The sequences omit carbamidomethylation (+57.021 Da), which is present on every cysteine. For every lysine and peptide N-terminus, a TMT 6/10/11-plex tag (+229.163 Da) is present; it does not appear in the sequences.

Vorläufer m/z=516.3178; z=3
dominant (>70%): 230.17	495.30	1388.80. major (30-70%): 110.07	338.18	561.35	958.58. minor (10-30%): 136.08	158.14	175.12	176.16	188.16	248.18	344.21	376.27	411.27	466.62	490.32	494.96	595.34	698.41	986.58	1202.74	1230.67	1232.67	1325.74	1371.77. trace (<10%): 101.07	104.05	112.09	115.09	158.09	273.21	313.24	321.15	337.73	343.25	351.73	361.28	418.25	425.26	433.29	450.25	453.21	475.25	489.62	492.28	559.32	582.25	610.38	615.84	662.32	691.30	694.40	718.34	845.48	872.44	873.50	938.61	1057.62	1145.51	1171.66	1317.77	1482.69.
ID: DKFHANK
Confidence in the match: fairly confident
Runners-up: n/a
Elemental formula: C62[13C]12H118N15[15N]3O17
Calculated mass: 1545.9236 Da
Precursor mass error: +5.1 ppm
Intensity explained: 33%
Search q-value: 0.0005
Precursor neutral mass: 1545.932 Da
What each peak is: 110.07 is Imm-H, 230.17 is intact tag, 351.73 is b2++, 376.27 is y1, 425.26 is b3++, 490.32 is y2, 561.35 is y3, 698.41 is y4, 845.48 is y5, 958.58 is a4, 986.58 is b4, 1057.62 is b5, 1171.66 is b6, 1202.74 is y6

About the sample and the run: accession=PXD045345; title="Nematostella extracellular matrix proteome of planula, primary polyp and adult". The sample analysed here came from Nematostella vectensis. The proteins had been digested by trypsin. The mass spectrometer was Q Exactive.